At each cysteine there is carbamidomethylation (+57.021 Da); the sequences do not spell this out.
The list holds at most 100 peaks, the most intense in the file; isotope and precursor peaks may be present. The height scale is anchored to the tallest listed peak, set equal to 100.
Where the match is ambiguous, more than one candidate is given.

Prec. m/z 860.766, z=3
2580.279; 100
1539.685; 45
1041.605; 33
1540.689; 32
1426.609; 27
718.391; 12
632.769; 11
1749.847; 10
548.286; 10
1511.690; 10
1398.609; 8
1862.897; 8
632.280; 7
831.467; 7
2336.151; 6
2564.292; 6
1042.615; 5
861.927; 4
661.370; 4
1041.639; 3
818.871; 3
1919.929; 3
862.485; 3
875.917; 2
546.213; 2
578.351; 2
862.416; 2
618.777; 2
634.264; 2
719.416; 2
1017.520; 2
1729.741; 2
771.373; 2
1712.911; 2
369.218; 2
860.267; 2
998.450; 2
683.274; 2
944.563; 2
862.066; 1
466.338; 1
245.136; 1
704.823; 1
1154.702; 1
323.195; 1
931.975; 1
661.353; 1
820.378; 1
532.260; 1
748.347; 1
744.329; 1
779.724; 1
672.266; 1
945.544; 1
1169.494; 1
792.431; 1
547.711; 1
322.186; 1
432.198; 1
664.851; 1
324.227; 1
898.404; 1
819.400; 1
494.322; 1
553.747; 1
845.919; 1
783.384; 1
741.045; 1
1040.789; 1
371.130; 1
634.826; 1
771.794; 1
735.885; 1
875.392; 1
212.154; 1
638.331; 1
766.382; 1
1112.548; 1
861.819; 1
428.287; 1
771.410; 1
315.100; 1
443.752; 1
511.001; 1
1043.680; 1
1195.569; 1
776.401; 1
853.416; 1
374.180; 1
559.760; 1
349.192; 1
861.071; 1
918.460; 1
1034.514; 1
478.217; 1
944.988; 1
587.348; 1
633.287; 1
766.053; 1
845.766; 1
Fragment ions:
322.186 y2+ +FR
548.286 y4+ +PE
661.370 y5+ +L
718.391 y6+ +G
831.467 y7+ +L
944.563 y8+ +I
1041.605 y9+ +P
1154.702 y10+ +L
792.431 y13++ +HEY
2336.151 y20+
245.136 b2+ +MI
546.213 b5+ +ADD
683.274 b6+ +H
632.280 b11++
1426.609 b12+ +Y
1539.685 b13+ +L
818.871 b14++ +P
1749.847 b15+ +I
1862.897 b16+ +L
931.975 b16++
1919.929 b17+ +G
1398.609 a12+
1511.690 a13+
2580.279 parent+
324.227 LPI internal
1042.615 y9+ isotope
1540.689 b13+ isotope
Suggested sequence: MIADDHSLNHEYLPILGLPEFR (confidence 99%)
PTMs: none | Chemical formula: C117H178N30O34S | Explained intensity: 76% | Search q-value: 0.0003 | Precursor neutral mass: 2579.276 Da | Stretches of unproven order: M1-I2, A3-D5, S7-N9, H10-E11, P19-E20, F21-R22

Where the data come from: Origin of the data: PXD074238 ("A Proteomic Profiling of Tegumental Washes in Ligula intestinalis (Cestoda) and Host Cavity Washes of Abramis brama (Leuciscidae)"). The study characterises the host–parasite interface between Ligula intestinalis plerocercoids and their fish host, the common bream. Proteomes of tegumental washes from the parasite surface and of body cavity washes from infected and uninfected bream were compared, with each sample run in duplicate. Washes in PBS with protease inhibitors; SDS lysis, TCEP reduction, chloroacetamide alkylation, S-Trap trypsin digestion; nano-LC on Aurora C18 column, 70-min gradient; timsTOF Pro positive-mode DDA-PASEF. Experimental condition: extract: PBS wash with protease inhibitors. For digestion, trypsin was used. The instrument was timsTOF Pro.